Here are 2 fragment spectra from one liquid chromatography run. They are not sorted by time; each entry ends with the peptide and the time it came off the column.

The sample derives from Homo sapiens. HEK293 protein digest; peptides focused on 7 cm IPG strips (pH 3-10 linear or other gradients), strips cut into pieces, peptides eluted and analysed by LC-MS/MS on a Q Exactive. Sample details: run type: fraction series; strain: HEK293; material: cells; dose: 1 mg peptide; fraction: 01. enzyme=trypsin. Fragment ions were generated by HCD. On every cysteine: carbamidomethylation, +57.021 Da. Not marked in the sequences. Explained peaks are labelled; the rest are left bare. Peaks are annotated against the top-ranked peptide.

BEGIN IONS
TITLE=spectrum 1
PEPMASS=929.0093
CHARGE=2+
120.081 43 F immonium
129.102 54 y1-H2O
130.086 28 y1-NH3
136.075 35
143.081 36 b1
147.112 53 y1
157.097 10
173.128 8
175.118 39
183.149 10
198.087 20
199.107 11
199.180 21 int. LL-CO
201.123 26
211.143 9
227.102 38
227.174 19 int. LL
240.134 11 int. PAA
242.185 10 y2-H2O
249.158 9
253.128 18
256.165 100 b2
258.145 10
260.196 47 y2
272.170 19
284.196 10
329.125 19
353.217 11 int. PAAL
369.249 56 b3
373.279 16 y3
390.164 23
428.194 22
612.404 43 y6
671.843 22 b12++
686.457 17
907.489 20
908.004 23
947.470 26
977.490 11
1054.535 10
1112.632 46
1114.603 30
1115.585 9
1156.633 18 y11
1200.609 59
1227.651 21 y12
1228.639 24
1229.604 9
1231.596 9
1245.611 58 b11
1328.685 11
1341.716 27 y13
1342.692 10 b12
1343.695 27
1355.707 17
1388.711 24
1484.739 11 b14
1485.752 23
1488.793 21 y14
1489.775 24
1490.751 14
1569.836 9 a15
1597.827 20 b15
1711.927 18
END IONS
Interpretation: (carb)-VLLFNATGDRDPAALLK [0.99]
Retention time: 127.8 min

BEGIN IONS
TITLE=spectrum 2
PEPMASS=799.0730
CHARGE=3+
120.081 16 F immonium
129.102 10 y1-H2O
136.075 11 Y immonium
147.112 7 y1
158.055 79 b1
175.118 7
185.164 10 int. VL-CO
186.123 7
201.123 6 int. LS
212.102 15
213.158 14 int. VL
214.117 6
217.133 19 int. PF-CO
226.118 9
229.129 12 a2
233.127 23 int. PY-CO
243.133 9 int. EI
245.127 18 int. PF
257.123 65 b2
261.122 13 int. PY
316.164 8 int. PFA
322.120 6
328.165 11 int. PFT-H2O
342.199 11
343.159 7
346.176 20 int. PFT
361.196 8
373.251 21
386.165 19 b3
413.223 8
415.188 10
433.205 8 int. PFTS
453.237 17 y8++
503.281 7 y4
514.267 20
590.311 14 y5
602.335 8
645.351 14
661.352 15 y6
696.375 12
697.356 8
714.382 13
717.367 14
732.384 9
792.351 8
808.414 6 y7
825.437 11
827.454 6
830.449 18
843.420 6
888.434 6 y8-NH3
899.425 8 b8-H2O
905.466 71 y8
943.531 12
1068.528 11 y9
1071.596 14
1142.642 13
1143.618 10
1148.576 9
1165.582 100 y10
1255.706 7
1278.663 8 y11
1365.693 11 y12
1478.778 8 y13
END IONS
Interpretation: (carb)-NVEPFTSVLSLPYPFASEINK [0.99]
Retention time: 182.5 min